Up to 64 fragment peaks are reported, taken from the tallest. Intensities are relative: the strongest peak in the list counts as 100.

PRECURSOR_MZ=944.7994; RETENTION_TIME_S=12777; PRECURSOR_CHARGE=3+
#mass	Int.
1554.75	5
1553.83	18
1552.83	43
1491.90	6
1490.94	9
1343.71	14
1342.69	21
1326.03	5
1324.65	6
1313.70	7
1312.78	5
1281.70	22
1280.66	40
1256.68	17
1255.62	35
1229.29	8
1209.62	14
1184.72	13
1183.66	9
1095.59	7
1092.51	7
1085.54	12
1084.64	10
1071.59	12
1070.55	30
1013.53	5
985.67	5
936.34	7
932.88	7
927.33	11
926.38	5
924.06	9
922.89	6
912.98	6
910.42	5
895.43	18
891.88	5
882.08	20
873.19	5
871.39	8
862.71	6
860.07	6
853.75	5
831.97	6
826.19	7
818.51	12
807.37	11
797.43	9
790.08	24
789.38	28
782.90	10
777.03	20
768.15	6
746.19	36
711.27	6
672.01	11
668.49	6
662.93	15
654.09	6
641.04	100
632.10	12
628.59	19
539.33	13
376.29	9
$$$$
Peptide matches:
* [+229.1629]-DIFEEDNYSPIPIGSEEEYK[+229.1629] (prob. 99%)
Mods: a TMT 6/10/11-plex tag on the N-terminus and a TMT 6/10/11-plex tag on K20; Precursor mass error: -1.1 ppm; Backbone bonds with an ion: 13 of 19; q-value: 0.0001; Species: Rattus norvegicus; Observed mass: 2831.376 Da
Peak identities: 376.29 -> y(1), 539.33 -> y(2), 641.04 -> y(9)(2+), 668.49 -> y(3), 672.01 -> b(9)(2+), 711.27 -> b(10)-H2O(2+), 746.19 -> y(11)(2+), 768.15 -> b(11)-H2O(2+), 777.03 -> b(11)(2+), 789.38 -> y(12)(2+), 797.43 -> y(4), 871.39 -> y(13)(2+), 873.19 -> b(13)-H2O(2+), 882.08 -> b(13)(2+), 910.42 -> b(14)(2+), 926.38 -> y(5), 985.67 -> y(15)(2+), 1013.53 -> y(6), 1070.55 -> y(7), 1071.59 -> y(7) 13C, 1092.51 -> b(7), 1183.66 -> y(8), 1229.29 -> b(19)(2+), 1255.62 -> b(8), 1256.68 -> b(8) 13C, 1280.66 -> y(9), 1281.70 -> y(9) 13C, 1324.65 -> b(9)-H2O, 1342.69 -> b(9), 1343.71 -> b(9) 13C, 1490.94 -> y(11), 1491.90 -> y(11) 13C, 1552.83 -> b(11), 1553.83 -> b(11) 13C

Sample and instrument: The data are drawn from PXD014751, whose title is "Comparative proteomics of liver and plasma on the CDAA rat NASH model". Organism(s): Rattus norvegicus. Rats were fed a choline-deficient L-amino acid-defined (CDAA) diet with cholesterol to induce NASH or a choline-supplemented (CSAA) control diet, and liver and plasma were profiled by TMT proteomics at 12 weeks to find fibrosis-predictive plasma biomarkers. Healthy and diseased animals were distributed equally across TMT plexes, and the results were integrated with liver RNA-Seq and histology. Sample conditions: strain: Han Wistar (RjHan:WI); time: 12 weeks on diet; diet: CDAA and CSAA animals mixed in one TMT plex. Proteolysis was carried out with trypsin. Fragmentation: CID; instrument: Orbitrap Fusion Lumos. Fragments were measured at unit resolution, so match them within 0.5 m/z.